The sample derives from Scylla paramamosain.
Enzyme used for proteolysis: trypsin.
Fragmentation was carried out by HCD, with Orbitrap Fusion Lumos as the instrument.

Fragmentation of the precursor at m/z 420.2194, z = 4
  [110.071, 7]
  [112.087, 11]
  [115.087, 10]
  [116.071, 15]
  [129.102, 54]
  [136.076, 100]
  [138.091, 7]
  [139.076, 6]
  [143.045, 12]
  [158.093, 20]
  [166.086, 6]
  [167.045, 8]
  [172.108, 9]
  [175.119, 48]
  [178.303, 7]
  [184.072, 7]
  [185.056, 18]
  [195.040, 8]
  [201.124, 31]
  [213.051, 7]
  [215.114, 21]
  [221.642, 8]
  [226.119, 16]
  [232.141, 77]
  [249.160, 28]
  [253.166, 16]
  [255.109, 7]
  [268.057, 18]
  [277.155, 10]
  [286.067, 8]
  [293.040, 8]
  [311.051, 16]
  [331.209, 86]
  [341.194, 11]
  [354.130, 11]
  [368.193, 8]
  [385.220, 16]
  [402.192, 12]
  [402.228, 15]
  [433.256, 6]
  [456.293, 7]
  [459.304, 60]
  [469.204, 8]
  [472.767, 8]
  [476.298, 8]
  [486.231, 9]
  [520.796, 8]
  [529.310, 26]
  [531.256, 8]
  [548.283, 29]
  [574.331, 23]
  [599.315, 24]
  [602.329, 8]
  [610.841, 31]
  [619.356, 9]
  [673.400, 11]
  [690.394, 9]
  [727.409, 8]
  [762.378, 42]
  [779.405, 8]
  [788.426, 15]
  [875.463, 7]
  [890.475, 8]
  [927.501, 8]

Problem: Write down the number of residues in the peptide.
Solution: Number of residues: 14.

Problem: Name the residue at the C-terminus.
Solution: It is arginine (R).

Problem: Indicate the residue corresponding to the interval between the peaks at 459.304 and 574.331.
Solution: The residue mass of aspartate (D) is 115.027, which matches the gap of 115.027.

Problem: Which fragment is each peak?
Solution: 175.119: y1+ +R; 232.141: y2+ +G; 331.209: y3+ +V; 459.304: y4+ +K; 574.331: y5+ +D; 673.400: y6+ +V; 788.426: y7+ +D; 472.767: y8++ +R; 529.310: y9++ +L; 610.841: y10++ +Y; 158.093: y1-NH3+; 215.114: y2-NH3+; 221.642: y4-NH3++; 927.501: y8-NH3+; 520.796: y9-NH3++; 602.329: y10-NH3++; 213.051: b2-NH3+; 249.160: IY-CO internal; 277.155: IY internal; 385.220: LRD internal; 433.256: YLR internal; 486.231: RDVD internal; 548.283: YLRD internal; 112.087: immonium R-NH3; 136.076: immonium Y

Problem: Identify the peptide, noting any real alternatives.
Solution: NDDIYLRDVDKVGR
Estimated confidence: secure

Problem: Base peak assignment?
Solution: At m/z 136.076 the ion is immonium Y, which denotes the immonium ion of tyrosine.

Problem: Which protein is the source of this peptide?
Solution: Cryptocyanin (O3P69_003807, A0AAW0UFM7), residues 313 to 326.

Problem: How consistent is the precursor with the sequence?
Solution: Error in ppm: +0.2 (calculated m/z 420.2193).